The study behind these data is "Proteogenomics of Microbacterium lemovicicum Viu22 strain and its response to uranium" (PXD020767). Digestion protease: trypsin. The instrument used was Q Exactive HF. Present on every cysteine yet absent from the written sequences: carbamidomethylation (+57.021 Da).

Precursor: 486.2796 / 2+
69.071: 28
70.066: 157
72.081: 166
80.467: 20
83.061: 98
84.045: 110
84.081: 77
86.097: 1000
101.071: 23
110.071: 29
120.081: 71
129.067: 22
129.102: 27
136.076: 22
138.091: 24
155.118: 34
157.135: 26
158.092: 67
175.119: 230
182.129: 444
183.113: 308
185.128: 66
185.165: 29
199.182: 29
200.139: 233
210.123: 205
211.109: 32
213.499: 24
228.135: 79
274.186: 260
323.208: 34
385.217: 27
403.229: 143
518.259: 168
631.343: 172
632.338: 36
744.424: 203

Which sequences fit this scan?
QVILDEVR
Estimated confidence: almost certain

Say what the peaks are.
  86.097 Imm-L/I
  274.186 y2
  200.139 a2
  175.119 y1
  210.123 b2-H2O
  744.424 y6
  631.343 y5
  518.259 y4
  72.081 Imm-V
  403.229 y3
  84.045 Imm-E-H2O
  228.135 b2
  158.092 y1-NH3
  323.208 b3-H2O
  211.109 b2-NH3
  385.217 y3-H2O
  101.071 a1